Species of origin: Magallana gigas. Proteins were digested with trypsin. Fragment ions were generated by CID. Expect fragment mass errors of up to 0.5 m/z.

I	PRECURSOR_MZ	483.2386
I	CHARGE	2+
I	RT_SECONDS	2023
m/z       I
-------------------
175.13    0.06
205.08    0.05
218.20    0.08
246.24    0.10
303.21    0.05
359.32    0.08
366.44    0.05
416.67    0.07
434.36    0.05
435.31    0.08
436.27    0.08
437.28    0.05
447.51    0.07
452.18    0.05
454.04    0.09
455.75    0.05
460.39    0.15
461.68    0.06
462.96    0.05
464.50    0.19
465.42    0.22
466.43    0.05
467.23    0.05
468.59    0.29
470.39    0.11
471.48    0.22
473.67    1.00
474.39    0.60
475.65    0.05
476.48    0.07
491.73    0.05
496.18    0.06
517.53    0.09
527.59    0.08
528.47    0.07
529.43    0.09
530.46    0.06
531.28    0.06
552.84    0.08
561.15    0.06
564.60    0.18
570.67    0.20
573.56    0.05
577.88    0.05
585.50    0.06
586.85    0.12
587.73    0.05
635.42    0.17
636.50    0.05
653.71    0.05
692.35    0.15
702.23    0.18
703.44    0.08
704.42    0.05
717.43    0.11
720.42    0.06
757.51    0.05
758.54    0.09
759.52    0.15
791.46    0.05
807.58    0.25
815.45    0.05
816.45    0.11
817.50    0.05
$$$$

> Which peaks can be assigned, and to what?
y1 175.13, y3 359.32, y5 635.42, y6 692.35, y7 807.58, b7 720.42, b8 791.46, y4-H2O 470.39, b5-H2O 460.39, b7-H2O 702.23, y2 or a3 246.24, precursor-H2O²⁺ 474.39, y5 isotope 636.50

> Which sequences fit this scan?
ASDGFEIAR, 99%

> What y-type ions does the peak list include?
y1, y3, y5, y6 and y7.